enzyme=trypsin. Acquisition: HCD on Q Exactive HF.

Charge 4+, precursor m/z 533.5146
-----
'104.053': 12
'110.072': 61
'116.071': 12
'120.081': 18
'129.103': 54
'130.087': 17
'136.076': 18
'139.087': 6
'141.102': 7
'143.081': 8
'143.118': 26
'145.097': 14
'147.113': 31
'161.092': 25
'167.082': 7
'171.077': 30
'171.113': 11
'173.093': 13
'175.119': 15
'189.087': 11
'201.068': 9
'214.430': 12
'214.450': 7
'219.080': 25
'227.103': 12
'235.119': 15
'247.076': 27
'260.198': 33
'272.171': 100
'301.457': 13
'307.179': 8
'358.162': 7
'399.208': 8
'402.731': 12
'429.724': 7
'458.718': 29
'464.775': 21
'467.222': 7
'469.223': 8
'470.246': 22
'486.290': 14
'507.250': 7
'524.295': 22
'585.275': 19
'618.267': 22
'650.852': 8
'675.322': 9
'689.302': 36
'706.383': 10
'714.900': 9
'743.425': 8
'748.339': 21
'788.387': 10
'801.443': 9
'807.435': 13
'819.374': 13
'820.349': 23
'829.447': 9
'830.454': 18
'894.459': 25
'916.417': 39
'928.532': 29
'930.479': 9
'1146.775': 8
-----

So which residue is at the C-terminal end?
Arginine [R].

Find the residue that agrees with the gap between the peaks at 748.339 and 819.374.
The peaks are 71.035 apart, matching alanine (A) with residue mass 71.037.

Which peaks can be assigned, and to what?
y1 +R 175.119, y3 +HS 399.208, y4 +A 470.246, y5 +D 585.275, y6 +Y 748.339, y7 +A 819.374, y8 +P 916.417, y8²⁺ 458.718, b2 +TS 189.087, b7 801.443, b8 +E 930.479, b2-H2O 171.077, a2 161.092, imm(H) 110.072, imm(Y) 136.076

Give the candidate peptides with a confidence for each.
TSTLRLEEPSTPAYDAHSR (confidence 99%)